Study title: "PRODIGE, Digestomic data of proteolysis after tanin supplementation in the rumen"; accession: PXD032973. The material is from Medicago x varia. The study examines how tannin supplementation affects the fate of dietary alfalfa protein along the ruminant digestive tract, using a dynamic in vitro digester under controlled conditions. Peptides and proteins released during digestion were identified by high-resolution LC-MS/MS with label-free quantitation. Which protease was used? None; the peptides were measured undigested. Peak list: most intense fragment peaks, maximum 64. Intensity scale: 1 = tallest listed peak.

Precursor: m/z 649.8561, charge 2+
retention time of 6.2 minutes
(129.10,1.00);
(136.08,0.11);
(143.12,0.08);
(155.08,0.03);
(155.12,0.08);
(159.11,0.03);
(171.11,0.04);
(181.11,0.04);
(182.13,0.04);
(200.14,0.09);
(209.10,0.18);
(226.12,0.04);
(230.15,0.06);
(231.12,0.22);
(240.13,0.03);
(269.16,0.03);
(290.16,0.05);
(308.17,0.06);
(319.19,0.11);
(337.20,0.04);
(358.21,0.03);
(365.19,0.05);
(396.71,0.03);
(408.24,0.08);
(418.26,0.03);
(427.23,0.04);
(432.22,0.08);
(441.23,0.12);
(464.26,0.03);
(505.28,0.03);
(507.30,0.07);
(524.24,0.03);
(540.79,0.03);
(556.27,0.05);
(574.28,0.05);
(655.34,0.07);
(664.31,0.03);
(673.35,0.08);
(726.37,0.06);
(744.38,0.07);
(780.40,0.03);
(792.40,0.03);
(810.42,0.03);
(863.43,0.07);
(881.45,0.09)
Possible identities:
- AKHAVSEGTKAVT | 0.98
Modified residues: none; Elemental formula: C55H95N17O19; Calculated monoisotopic mass: 1297.6990 Da; Error: -1.1 ppm; Bond coverage: 8 of 12; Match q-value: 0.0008; Residues whose order the peaks leave open: A1-K2, S6-G8, V12-T13
Marked peaks:
- b9^2, 441.23
- b3-H2O, 319.19
- b2, 200.14
- b9, 881.45
- b4, 408.24
- b9-H2O^2, 432.22
- b5, 507.30
- b9-H2O, 863.43
- internal HAV, 308.17
- b3, 337.20
- b2-H2O, 182.13
- b11^2, 540.79
- y8, 792.40
- y8^2, 396.71
- y4, 418.26
- internal GTKA, 358.21
- b8, 780.40
- b10^2, 505.28